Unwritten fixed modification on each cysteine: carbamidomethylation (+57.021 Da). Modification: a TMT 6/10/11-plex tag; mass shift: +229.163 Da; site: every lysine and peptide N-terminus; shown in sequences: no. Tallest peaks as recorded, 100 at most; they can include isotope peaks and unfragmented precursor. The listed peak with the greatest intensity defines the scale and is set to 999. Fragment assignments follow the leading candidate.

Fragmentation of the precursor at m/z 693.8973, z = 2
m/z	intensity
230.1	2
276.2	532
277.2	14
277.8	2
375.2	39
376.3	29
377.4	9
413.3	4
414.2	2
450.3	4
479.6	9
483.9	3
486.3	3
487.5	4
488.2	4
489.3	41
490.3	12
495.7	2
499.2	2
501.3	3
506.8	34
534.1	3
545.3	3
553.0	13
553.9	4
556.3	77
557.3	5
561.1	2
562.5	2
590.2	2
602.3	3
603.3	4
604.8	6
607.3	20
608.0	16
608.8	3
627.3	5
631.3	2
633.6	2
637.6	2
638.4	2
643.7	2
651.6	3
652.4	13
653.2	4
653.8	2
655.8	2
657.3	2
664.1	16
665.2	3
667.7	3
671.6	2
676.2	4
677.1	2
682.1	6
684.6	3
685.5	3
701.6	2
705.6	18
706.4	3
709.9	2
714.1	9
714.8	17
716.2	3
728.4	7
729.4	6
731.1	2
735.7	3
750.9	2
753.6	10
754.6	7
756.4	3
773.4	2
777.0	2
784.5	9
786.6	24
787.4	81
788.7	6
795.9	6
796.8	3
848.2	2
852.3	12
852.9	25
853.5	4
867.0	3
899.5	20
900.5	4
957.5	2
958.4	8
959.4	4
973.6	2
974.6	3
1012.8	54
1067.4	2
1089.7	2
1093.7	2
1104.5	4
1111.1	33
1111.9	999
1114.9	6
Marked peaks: 276.2 = y2 +PC, 375.2 = y3 +V, 899.5 = b7, 1012.8 = b8 +I, 1111.9 = b9 +V, 900.5 = b7 isotope
Sequence: ALSLGLDIVPC
Posterior probability: 70%

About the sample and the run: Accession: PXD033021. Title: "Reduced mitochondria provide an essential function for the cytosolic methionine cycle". Organism(s): Paratrimastix pyriformis. Sample details: material: cells; tmt channels: differential centrifugation subcellular fractions (LOPIT). enzyme=trypsin. Instrument = Orbitrap Fusion; fragmentation = CID. Fragments were measured at unit resolution, so match them within 0.5 m/z.